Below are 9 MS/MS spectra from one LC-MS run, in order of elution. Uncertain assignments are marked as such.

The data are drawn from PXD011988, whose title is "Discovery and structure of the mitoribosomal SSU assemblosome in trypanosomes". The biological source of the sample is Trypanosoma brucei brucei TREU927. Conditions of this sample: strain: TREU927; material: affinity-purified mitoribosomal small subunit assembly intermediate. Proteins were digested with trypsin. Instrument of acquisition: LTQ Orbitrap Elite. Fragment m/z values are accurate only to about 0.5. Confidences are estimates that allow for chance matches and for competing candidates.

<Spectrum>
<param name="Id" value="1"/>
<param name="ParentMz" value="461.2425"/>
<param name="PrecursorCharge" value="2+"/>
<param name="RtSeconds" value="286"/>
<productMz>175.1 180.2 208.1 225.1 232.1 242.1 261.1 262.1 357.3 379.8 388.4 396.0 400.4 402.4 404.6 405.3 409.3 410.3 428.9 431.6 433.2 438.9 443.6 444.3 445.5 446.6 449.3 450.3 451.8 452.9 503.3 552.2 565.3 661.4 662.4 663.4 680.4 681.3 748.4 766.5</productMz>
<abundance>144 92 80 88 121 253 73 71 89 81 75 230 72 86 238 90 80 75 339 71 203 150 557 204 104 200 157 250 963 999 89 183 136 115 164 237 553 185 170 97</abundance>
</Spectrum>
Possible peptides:
1) LQDDFRK - 0.90
Fragment assignments: 450.3 -> y3, 565.3 -> y4, 680.4 -> y5, 242.1 -> b2, 357.3 -> b3, 388.4 -> b6(2+), 433.2 -> y3-17, 662.4 -> y5-18, 663.4 -> y5-17, 225.1 -> b2-17, 451.8 -> precursor-18(2+), 681.3 -> y5 13C

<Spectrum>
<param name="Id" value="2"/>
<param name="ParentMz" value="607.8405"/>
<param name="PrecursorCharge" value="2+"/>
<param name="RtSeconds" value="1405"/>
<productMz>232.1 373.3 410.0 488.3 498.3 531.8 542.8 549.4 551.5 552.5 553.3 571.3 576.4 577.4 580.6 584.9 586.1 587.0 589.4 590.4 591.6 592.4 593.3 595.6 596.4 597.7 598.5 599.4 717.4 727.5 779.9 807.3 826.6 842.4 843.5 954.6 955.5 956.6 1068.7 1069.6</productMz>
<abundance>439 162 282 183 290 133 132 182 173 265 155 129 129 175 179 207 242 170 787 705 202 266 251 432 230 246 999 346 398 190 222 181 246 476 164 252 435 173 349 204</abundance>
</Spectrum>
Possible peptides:
1) RLLDNDDLIK - 0.85
Fragment assignments: 373.3 -> y3, 488.3 -> y4, 717.4 -> y6, 498.3 -> b4, 727.5 -> b6, 842.4 -> b7, 955.5 -> b8, 1068.7 -> b9, 598.5 -> precursor-18(2+), 843.5 -> b7 13C, 956.6 -> b8 13C, 1069.6 -> b9 13C

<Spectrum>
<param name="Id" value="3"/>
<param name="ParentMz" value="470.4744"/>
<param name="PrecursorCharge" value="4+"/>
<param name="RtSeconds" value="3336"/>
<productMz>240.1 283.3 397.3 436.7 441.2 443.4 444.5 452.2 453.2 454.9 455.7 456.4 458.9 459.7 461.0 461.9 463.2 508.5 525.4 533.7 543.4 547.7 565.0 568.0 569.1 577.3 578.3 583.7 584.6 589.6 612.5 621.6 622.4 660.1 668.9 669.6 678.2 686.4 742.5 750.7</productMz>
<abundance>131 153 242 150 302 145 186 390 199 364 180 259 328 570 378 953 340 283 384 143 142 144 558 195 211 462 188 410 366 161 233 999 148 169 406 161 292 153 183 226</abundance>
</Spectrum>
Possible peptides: no reliable match

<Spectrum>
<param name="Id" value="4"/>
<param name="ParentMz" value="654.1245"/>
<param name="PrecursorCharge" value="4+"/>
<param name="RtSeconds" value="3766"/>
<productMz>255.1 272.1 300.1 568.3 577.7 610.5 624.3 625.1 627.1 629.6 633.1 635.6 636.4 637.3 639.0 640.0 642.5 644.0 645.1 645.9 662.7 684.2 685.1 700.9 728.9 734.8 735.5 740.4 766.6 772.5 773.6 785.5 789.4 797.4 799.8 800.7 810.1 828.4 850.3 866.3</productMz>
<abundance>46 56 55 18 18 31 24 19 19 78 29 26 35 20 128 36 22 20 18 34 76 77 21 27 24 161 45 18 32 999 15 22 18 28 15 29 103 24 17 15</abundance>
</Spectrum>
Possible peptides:
1) WLLTDVGVHLLPQLHHNLIPAAR - 0.95
Fragment assignments: 635.6 -> y11(2+), 734.8 -> y20(3+), 772.5 -> y21(3+), 810.1 -> y22(3+), 785.5 -> b7, 624.3 -> b11(2+), 272.1 -> a2

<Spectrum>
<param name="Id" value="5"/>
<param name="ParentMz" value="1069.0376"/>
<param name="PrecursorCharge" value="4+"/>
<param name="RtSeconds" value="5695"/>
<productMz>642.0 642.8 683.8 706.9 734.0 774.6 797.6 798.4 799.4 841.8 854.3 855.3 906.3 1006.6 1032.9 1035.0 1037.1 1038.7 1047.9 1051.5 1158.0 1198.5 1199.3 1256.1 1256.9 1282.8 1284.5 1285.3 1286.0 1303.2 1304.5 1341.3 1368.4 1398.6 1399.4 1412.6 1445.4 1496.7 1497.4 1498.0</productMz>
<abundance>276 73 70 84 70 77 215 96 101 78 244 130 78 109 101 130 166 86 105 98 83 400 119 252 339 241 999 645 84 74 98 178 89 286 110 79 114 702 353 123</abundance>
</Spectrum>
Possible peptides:
1) THLDSLC[Carbamidomethyl]LQILALDLGDPADFLQQALEPPSSDHIEAAMK - 0.90
Fragment assignments: 799.4 -> y7, 1282.8 -> y12, 642.0 -> y12(2+), 1198.5 -> y22(2+), 1256.1 -> y23(2+), 1284.5 -> y24(2+), 1398.6 -> y26(2+), 683.8 -> b12(2+), 797.6 -> b14(2+), 854.3 -> b15(2+), 1496.7 -> b27(2+), 1051.5 -> b9-17

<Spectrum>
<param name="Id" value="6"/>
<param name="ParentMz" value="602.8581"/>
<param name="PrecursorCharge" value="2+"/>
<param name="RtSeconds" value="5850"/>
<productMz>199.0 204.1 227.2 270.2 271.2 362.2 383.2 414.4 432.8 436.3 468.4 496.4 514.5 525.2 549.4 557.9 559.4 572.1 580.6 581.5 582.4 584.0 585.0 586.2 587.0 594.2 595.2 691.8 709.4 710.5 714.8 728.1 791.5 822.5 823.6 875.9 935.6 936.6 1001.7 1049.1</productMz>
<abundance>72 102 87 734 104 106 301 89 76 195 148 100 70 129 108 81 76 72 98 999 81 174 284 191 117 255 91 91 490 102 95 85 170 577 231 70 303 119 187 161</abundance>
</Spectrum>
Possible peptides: unidentified

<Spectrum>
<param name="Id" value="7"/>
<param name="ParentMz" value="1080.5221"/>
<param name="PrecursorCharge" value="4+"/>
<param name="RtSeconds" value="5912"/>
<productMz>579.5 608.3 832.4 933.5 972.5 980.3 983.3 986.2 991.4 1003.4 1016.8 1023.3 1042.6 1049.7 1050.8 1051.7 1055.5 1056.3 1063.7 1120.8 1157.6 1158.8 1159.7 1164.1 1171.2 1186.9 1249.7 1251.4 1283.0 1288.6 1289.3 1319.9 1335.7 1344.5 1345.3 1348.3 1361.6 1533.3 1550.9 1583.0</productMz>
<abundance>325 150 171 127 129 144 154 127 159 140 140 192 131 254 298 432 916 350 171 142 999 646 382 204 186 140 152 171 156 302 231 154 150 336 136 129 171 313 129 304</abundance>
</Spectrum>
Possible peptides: not identified

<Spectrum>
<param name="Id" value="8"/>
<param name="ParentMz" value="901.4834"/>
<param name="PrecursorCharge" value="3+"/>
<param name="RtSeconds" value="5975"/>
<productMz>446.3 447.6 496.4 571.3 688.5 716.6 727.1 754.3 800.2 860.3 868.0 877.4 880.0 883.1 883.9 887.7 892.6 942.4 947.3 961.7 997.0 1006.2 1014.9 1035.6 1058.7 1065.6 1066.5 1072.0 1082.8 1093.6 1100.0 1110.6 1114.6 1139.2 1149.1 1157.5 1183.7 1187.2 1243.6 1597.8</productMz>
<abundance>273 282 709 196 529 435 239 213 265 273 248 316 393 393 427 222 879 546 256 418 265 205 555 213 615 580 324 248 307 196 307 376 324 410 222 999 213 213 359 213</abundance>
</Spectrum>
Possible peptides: unidentified

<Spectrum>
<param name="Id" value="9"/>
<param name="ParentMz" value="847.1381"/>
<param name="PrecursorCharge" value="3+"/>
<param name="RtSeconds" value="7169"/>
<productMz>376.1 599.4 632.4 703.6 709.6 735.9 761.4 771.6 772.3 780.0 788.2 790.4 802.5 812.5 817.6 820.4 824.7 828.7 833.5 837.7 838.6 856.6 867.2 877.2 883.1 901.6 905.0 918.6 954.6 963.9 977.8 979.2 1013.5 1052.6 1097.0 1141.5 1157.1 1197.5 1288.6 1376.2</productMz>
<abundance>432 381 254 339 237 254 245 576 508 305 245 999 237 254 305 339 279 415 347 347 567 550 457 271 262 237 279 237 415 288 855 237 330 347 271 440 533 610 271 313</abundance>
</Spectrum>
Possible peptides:
1) AAPWGIINDLLSGLSLQSAMQLLK - 0.90
Fragment assignments: 632.4 -> y5, 703.6 -> y6, 790.4 -> y7, 918.6 -> y8, 1288.6 -> y12, 709.6 -> b7, 954.6 -> b19(2+), 1197.5 -> b23(2+), 901.6 -> y8-17, 963.9 -> y18-18(2+), 802.5 -> b16-18(2+)